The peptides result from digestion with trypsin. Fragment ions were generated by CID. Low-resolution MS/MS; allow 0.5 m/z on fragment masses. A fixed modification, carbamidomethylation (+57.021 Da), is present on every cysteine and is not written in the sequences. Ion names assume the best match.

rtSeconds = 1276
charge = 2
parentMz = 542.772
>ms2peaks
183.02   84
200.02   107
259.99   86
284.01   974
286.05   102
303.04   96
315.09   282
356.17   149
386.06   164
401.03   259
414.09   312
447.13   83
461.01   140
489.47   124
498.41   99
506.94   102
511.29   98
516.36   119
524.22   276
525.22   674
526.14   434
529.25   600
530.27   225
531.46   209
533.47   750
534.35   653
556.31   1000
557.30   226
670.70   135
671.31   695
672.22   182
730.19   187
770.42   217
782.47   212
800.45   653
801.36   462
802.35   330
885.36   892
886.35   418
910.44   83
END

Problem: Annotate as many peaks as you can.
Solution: {"y2+": 303.04, "y5+": 556.31, "y6+": 671.31, "y7+": 770.42, "y8+": 885.36, "b2+": 200.02, "b3+": 315.09, "b4+": 414.09, "b5+": 529.25, "b8+": 782.47, "b9+": 910.44, "y2-NH3+": 286.05, "y9-H2O++": 498.41, "b2-NH3+": 183.02, "b5-H2O+": 511.29, "precursor-H2O++": 533.47, "b5+ isotope": 530.27, "y5+ isotope": 557.30, "y6+ isotope": 672.22, "y8+ isotope": 886.35}

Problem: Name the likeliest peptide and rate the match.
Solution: AQDVDPGVQR
P(correct): 0.99

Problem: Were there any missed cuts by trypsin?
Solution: It has none.